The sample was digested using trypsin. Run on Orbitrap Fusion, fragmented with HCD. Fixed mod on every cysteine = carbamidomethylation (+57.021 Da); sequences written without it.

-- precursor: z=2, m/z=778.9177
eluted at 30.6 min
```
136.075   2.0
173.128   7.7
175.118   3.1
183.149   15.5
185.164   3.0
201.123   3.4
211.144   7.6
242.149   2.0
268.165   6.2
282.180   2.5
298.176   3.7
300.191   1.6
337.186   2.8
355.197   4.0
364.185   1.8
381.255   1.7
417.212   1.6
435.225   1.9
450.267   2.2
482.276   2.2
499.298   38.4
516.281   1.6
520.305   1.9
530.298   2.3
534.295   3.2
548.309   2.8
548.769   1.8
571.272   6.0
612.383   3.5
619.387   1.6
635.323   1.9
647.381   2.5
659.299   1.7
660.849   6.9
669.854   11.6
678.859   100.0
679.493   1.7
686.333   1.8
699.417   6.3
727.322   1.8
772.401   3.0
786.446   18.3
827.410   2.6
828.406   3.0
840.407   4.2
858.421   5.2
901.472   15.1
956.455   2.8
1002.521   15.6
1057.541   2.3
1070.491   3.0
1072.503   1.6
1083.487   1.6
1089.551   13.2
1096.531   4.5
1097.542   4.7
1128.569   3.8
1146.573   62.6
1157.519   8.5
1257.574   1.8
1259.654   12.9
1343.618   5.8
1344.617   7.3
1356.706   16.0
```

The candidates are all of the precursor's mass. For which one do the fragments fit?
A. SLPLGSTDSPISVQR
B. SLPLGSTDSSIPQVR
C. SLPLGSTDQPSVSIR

Pick B, SLPLGSTDSSIPQVR.

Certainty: 99%
Explained peaks:
* 175.12 = y1
* 499.30 = y4
* 612.38 = y5
* 699.42 = y6
* 786.45 = y7
* 901.47 = y8
* 1002.52 = y9
* 1089.55 = y10
* 1146.57 = y11
* 1259.65 = y12
* 1356.71 = y13
* 678.86 = y13 2+
* 201.12 = b2
* 298.18 = b3
* 858.42 = b9
* 482.28 = y4-NH3
* 1128.57 = y11-H2O
* 669.85 = y13-H2O 2+
* 450.27 = b5-H2O
* 840.41 = b9-H2O
* 173.13 = a2
* 183.15 = int. LP-CO
* 211.14 = int. LP
* 268.17 = int. PLG
* 355.20 = int. PLGS
* 571.27 = int. PLGSTD